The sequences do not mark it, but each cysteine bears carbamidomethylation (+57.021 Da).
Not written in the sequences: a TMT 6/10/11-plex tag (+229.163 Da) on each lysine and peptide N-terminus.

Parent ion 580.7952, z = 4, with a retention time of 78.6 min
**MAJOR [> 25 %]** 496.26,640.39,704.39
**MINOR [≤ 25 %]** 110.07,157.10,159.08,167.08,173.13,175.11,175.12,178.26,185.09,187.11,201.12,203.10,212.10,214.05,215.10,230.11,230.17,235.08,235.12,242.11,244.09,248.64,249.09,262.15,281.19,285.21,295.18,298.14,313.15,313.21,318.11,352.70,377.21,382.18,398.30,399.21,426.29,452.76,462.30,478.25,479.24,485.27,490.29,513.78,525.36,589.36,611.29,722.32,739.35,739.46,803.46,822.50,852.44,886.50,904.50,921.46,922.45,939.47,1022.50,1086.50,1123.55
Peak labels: 110.07 -> imm(H), 159.08 -> internal TG, 173.13 -> internal VT-CO, 175.11 -> internal TT-CO, 175.12 -> y1, 185.09 -> internal TT-H2O, 187.11 -> internal VD-CO, 201.12 -> internal VT, 203.10 -> internal TT, 212.10 -> internal TGA-H2O, 215.10 -> internal VD, 230.11 -> internal TGA, 230.17 -> tag ion, 235.08 -> internal M(+15.99)S, 235.12 -> internal PH, 244.09 -> internal QD, 248.64 -> y4^2+, 249.09 -> internal TM(+15.99), 262.15 -> y2, 377.21 -> b1, 382.18 -> y3-NH3, 399.21 -> y3, 426.29 -> b2-CH4SO, 462.30 -> a2, 478.25 -> y4-H2O, 479.24 -> y4-NH3, 490.29 -> b2, 496.26 -> y4, 525.36 -> b3-CH4SO, 589.36 -> b3, 611.29 -> y5, 640.39 -> b4-CH4SO, 704.39 -> b4, 722.32 -> y6-NH3, 739.35 -> y6, 739.46 -> b5-CH4SO, 803.46 -> b5, 852.44 -> y7, 886.50 -> b6-H2O, 904.50 -> b6, 921.46 -> y8-H2O, 922.45 -> y8-NH3, 939.47 -> y8, 1022.50 -> y9-CH4SO, 1086.50 -> y9, 1123.55 -> y10-CH4SO
Best hit: M(+15.99)LVDVTTGATM(+15.99)SLQDPHSR [almost certain, 99%]
Mods: oxidation on M1 and oxidation on M11 | Monoisotopic mass: 2319.1402 Da | Share of listed intensity explained: 89% | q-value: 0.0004 | From protein: Peptidoglycan-binding LysM (Dhaf_2242, B8FSR2) | Position in protein: 300-318 | Organism: Desulfitobacterium hafniense | Observed mass: 2319.152 Da | Order not shown by the fragments: T7-T10

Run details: Material from Desulfitobacterium hafniense DCB-2 was analysed. Sample details: strain: DCB-2; material: cells; extract: OFF-Gel peptide fraction; fraction: 04. Cleaved with trypsin. Tandem mass spectra were obtained on Orbitrap Fusion Lumos by means of HCD fragmentation.